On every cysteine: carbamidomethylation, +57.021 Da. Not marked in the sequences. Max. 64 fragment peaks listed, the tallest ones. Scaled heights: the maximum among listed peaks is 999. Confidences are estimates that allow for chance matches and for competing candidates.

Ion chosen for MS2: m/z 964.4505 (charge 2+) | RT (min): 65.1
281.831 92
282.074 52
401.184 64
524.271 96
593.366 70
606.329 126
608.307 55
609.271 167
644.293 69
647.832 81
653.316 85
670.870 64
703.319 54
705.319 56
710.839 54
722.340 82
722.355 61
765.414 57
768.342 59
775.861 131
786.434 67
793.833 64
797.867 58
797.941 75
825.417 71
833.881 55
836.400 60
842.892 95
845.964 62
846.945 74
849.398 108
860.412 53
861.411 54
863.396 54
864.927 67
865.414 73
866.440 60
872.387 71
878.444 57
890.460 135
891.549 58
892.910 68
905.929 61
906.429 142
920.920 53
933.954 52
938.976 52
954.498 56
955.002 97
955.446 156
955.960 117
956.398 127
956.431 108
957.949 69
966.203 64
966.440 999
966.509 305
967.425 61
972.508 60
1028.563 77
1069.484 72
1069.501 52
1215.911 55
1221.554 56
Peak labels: 524.271 is y4 | 653.316 is y5 +E | 768.342 is y6 +D | 956.398 is y8 +GM | 1069.484 is y9 +L | 609.271 is b5 | 722.355 is b6 +I | 972.508 is b8 +HL | 833.881 is b14^2 | 705.319 is b6-NH3 | 954.498 is b8-H2O | 955.446 is precursor-H2O^2
Candidates: {"FPSNYIHLGMDEVYDK": "99%"}
Calculated monoisotopic mass: 1926.8822 Da
Error: +2.2 ppm
Matched intensity: 17%
Bond coverage: 8 of 15

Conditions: Origin (species): Adineta vaga. Sample conditions: material: whole animal soluble protein extract. Proteins were digested with trypsin. Instrument | timsTOF Pro.